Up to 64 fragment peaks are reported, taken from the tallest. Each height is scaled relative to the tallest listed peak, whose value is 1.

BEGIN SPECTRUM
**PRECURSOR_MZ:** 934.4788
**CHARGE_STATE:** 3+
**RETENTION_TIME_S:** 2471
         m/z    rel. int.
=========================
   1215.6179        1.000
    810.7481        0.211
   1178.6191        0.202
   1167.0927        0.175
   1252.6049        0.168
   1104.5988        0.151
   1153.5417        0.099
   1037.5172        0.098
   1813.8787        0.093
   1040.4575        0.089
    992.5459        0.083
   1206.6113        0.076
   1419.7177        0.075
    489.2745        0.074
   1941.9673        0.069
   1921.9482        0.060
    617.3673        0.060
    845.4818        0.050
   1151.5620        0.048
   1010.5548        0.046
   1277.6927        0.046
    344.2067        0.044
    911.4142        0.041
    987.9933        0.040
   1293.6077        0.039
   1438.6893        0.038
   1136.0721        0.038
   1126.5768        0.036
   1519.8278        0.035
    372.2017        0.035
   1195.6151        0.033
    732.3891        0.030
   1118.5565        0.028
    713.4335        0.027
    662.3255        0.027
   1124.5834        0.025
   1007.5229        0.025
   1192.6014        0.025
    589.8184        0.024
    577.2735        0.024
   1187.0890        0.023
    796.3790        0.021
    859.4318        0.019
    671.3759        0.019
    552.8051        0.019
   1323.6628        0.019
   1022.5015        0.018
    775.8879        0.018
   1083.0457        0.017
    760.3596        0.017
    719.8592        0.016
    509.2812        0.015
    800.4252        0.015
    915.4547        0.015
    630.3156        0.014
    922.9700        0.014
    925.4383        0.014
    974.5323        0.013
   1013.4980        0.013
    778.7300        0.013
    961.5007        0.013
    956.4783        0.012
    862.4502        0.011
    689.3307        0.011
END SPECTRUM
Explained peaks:
mz,ion
489.2745,y5
589.8184,y10²⁺
617.3673,y6
732.3891,y7
845.4818,y8
862.4502,b10-H2O
974.5323,y9-H2O
992.5459,y9
1083.0457,y20²⁺
1118.5565,y21²⁺
1167.0927,y22²⁺
1178.6191,y10
1206.6113,y23-H2O²⁺
1215.6179,y23²⁺
1277.6927,y11
1519.8278,y13
1921.9482,y17
Candidate: TGNVPPAGSVSAEDELVWFLDKPASSK
Match confidence: near certain
PTMs: none
Elemental formula: C125H193N31O42
Backbone bonds with an ion: 13 of 26
Residues the ladder does not order: T1-V4, G8-V10, S11-D14, E15-L16, P23-K27

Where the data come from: The origin of the sample is Arabidopsis thaliana. Conditions of this sample: strain: Col-0; time: 2.5 weeks growth; medium: soil, 16 hour photoperiod. The digesting enzyme was trypsin. The instrument used was Q Exactive.